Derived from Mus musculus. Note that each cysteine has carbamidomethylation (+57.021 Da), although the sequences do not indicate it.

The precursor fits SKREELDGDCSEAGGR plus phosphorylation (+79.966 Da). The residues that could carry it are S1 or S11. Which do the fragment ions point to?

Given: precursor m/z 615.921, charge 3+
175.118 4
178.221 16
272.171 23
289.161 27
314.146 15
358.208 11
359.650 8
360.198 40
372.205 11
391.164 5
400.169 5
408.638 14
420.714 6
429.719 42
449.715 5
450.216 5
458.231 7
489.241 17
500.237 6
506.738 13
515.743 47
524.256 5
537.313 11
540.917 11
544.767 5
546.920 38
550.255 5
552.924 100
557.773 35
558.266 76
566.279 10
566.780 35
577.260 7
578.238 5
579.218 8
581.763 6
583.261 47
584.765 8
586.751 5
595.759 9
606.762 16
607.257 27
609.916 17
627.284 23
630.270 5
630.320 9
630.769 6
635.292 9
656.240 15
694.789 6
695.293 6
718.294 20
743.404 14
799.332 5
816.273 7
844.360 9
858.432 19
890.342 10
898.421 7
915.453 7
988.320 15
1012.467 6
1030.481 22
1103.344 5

b7++ at 429.719, b9++ at 515.743 and b9 at 1030.481 can be matched with the modification on S11, but not with it on S1. Modification site S11, peptide SKREELDGDCS(+79.97)EAGGR.

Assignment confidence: 99%
Fragment matches:
ion	m/z
y1	175.12
y3	289.16
y7-H3PO4++	359.65
y4	360.20
b6++	372.21
y7++	408.64
b7-H2O++	420.71
b7++	429.72
b8-NH3++	449.72
b8-NH3++ isotope	450.22
b8++	458.23
y5	489.24
b9-H2O++	506.74
b9++	515.74
y6-H3PO4	558.27
p-H3PO4+++	583.26
b10-H2O++	586.75
b10++	595.76
p-H2O+++	609.92
b11-H3PO4++	630.27
b5	630.32
b11-H3PO4++ isotope	630.77
y6	656.24
b12-H3PO4++	694.79
b12-H3PO4++ isotope	695.29
y7-H3PO4	718.29
b6	743.40
y7	816.27
b7	858.43
y9-H3PO4	890.34
b8-NH3	898.42
b8	915.45
y9	988.32
b9-H2O	1012.47
b9	1030.48
y10	1103.34